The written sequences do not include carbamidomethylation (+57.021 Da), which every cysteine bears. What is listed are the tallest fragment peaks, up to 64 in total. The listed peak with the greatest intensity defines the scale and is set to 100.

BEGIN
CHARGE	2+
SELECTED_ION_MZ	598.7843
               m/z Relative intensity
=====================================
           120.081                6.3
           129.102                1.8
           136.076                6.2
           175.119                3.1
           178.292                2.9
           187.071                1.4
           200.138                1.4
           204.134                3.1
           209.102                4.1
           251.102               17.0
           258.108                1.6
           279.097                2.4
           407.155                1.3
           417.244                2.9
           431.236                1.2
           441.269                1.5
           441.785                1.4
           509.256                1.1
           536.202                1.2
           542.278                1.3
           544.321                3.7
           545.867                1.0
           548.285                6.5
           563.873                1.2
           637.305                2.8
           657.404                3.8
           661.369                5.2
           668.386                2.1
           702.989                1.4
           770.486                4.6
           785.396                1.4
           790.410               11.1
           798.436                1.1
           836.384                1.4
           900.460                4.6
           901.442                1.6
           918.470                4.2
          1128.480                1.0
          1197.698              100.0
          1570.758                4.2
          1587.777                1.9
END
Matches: unknown
Neutral mass: 1195.554 Da

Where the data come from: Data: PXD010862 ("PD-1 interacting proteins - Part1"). This one is from Mus musculus. Sample conditions: material: CD4+ effector T cells; extract: Strep-Tactin affinity purification of PD-1 complexes. The protein sample was treated with trypsin for digestion. Recorded on Orbitrap Fusion Lumos. These are deconvoluted peaks, so an ion of higher charge, the precursor included, can appear at its 1+ m/z.